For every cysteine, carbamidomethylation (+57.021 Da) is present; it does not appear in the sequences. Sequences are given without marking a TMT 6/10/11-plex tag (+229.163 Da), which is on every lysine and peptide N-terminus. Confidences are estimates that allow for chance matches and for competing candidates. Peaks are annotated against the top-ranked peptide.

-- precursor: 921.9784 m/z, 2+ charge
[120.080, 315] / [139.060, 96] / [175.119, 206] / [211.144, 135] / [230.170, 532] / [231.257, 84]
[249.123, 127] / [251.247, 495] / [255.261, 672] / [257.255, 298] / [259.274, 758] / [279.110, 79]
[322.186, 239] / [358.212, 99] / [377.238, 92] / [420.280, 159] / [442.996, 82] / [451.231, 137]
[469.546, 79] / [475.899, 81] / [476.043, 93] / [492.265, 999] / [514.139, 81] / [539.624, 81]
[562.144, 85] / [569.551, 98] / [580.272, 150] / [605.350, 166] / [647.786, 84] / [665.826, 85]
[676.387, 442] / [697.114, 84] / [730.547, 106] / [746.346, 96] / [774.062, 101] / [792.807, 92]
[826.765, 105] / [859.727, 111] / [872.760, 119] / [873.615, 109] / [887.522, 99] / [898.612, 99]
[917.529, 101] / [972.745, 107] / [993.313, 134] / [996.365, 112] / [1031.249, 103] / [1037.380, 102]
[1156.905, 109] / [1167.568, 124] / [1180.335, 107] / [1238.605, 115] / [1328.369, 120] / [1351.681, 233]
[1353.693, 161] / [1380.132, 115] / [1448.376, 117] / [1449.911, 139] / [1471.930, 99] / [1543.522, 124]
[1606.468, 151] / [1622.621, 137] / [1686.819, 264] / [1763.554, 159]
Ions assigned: y1 (175.119), y2 (322.186), y3 (451.231), y4 (580.272), y9 (1167.568), y10 (1238.605), y11 (1351.681), b1 (377.238), b2 (492.265), b3 (605.350), b4 (676.387), int PLF (358.212), immonium F (120.080), intact tag (230.170)
Sequence: FDLAPLFTEEEFR
Probability correct: 99%
Formula: C84[13C]4H128N17[15N]O25
Theoretical neutral mass: 1841.9403 Da
Mass error: +1.1 ppm
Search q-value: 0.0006
Protein: glycylpeptide N-tetradecanoyltransferase (MGAL_10B023988, A0A8B6H4W7)
Location: 1461-1473
Organism: Mytilus galloprovincialis
Observed mass: 1841.942 Da
Stretches of unproven order: P5-E9

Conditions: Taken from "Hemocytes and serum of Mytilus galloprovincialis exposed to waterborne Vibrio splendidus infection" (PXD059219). Sample origin: Mytilus galloprovincialis. Conditions of this sample: run type: fraction series; material: hemocytes; tmt mix: 5 control and 5 Vibrio splendidus infected pools; fraction: high pH fraction 5. The digest was prepared with trypsin. Acquired on LTQ Orbitrap Elite.